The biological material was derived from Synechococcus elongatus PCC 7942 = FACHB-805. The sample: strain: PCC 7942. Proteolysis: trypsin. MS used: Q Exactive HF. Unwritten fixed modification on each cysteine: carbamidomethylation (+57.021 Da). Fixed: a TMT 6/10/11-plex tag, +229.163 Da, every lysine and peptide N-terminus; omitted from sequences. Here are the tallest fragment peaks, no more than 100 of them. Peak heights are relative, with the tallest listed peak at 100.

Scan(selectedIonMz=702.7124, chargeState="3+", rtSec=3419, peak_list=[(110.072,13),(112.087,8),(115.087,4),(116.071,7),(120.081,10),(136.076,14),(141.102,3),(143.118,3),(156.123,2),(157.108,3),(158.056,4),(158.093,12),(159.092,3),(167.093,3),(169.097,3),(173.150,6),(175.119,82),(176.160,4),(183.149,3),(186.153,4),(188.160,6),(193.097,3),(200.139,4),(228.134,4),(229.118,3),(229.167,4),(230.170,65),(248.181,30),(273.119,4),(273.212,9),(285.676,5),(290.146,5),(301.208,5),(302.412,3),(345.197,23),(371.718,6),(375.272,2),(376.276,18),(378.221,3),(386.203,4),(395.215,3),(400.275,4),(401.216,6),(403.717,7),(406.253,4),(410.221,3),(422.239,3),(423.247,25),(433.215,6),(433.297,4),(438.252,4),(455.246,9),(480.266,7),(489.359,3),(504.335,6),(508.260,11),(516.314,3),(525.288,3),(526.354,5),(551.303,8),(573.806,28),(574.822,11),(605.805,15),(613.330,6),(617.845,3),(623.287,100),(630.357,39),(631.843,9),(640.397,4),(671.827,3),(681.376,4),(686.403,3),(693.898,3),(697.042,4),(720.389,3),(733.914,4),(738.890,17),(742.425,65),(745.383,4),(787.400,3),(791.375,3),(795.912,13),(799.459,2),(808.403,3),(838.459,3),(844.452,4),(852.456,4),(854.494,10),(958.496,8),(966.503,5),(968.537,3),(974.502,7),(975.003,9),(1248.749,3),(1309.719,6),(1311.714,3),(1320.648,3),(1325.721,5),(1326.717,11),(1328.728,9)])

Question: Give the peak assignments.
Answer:
175.119  y1+ +R
290.146  y2+ +D
516.314  y4+ +LL
630.357  y5+ +N
745.383  y6+ +D
844.452  y7+ +V
958.496  y8+ +N
693.898  y10++ +AK
742.425  y11++ +P
345.197  b1+ +D
508.260  b2+ +Y
623.287  b3+ +D
791.375  b5+ +PA
574.822  b6++ +K
631.843  b7++ +N
681.376  b8++ +V
738.890  b9++ +D
795.912  b10++ +N
852.456  b11++ +L
966.503  b13++ +LD
157.108  y1-H2O+
158.093  y1-NH3+
273.119  y2-NH3+
386.203  y3-NH3+
613.330  y5-NH3+
733.914  y11-NH3++
787.400  b10-NH3++
480.266  a2+
697.042  precursor-NH3+++
141.102  internal PA-CO
169.097  internal PA
200.139  internal NL-CO
228.134  internal NL
229.118  internal LD
526.354  internal PAK
640.397  internal PAKN
686.403  internal KNVD
854.494  internal PAKNVD
112.087  Imm-R-NH3
136.076  Imm-Y
230.170  intact tag

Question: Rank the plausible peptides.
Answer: DYDPAKNVDNLLDR
Chance of being right: 99%

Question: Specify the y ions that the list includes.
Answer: y1, y2, y4, y5, y6, y7, y8, y10 and y11.

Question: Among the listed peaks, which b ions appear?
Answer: b1, b2, b3, b5, b6, b7, b8, b9, b10, b11 and b13.